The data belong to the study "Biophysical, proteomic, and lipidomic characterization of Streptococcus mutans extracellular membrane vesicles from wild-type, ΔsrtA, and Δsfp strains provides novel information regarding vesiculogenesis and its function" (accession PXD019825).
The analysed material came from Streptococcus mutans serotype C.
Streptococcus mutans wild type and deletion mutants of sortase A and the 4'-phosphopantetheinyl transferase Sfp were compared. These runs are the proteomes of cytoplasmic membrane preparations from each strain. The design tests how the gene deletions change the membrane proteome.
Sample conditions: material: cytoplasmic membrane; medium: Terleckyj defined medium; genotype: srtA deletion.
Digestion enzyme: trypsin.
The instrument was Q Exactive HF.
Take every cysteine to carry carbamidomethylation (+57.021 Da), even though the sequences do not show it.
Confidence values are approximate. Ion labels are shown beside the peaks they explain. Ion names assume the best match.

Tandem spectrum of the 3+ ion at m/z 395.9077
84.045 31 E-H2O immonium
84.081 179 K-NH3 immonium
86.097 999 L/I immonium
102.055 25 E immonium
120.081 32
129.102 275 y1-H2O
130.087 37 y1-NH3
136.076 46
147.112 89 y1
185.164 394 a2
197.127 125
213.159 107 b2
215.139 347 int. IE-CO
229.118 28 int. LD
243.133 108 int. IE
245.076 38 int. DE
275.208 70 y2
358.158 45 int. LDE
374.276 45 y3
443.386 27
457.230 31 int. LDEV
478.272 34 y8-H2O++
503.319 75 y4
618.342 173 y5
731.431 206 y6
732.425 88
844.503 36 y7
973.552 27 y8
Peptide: VIEILDEVKK
Posterior probability: 0.99
Modified residues: none | Cleavages seen: 8 of 9 | From protein: phosphoserine phosphatase (serB, A0AAX1K3A9) | Order not shown by the fragments: V1-I2